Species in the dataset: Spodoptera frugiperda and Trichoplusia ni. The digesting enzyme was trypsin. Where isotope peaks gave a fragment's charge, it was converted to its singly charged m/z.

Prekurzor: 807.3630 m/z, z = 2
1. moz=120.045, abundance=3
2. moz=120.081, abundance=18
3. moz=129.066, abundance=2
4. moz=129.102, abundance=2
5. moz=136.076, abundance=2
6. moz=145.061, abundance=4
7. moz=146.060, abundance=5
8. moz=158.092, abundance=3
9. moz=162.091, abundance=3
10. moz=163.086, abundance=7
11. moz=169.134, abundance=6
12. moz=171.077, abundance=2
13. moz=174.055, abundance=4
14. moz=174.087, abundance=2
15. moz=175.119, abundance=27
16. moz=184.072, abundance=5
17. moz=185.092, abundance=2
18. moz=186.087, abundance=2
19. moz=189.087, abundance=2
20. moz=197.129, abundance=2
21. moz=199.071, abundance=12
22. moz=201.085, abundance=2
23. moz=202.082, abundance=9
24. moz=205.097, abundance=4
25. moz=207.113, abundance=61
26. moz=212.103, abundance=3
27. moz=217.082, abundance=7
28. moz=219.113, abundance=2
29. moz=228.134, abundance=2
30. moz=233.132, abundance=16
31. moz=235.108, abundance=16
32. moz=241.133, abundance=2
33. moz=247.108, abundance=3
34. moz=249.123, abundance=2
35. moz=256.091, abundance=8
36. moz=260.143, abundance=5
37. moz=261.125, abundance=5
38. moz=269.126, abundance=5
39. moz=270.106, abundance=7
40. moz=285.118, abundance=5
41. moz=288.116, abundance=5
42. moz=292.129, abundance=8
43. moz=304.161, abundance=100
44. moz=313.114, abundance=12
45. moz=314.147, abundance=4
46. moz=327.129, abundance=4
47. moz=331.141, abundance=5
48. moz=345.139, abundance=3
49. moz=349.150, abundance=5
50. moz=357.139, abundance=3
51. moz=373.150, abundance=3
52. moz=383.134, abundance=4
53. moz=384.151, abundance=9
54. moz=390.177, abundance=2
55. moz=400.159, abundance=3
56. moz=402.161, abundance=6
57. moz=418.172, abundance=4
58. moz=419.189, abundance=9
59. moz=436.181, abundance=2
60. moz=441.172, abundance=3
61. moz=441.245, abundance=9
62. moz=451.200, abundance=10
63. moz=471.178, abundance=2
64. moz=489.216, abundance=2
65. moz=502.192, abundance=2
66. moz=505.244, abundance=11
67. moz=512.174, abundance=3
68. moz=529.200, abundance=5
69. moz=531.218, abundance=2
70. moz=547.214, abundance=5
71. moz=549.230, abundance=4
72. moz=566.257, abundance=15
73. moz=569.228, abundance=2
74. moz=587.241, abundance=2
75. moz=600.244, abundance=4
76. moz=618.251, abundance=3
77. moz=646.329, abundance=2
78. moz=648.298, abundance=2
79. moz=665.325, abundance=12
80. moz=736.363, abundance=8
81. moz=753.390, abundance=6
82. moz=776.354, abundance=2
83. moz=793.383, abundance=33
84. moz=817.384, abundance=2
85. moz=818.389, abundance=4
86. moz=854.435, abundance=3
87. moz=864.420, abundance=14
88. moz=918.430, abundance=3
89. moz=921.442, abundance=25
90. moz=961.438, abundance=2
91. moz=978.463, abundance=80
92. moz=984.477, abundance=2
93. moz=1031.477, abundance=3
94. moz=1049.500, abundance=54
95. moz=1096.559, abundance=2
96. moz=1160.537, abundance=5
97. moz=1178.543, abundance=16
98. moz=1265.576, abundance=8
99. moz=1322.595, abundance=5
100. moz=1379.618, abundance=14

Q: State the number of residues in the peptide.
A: Length: 17 residues.

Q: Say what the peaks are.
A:
y_1: 175.119
y_2: 304.161
y_3: 419.189
y_4: 566.257
y_5: 665.325
y_6: 736.363
y_7: 793.383
y_8: 864.420
y_9: 921.442
y_10: 978.463
y_11: 1049.500
y_12: 1178.543
y_13: 1265.576
y_14: 1322.595
y_15: 1379.618
b_2: 235.108
b_3: 292.129
b_4: 349.150
b_5: 436.181
y_1-17: 158.092
y_3-17: 402.161
y_4-17: 549.230
y_5-17: 648.298
y_7-17: 776.354
y_10-17: 961.438
y_12-18: 1160.537
b_4-18: 331.141
b_5-18: 418.172
b_6-18: 547.214
b_7-18: 618.251
a_2: 207.113
internal AG: 129.066
internal GS: 145.061
internal GGS-18: 184.072
internal AGG: 186.087
internal SE-28: 189.087
internal SE-18: 199.071
internal EA: 201.085
internal GGS: 202.082
internal FG: 205.097
internal SE: 217.082
internal GAV: 228.134
internal GSEA: 345.139
imm(F): 120.081

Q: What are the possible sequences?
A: SFGGSEAGGAGAVFDER, near certain, 99%

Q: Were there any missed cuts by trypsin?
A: No missed sites.

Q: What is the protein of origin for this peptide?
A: AMP deaminase (SFRICE_001694, A0A2H1WEQ9, Spodoptera frugiperda), residues 62 to 78.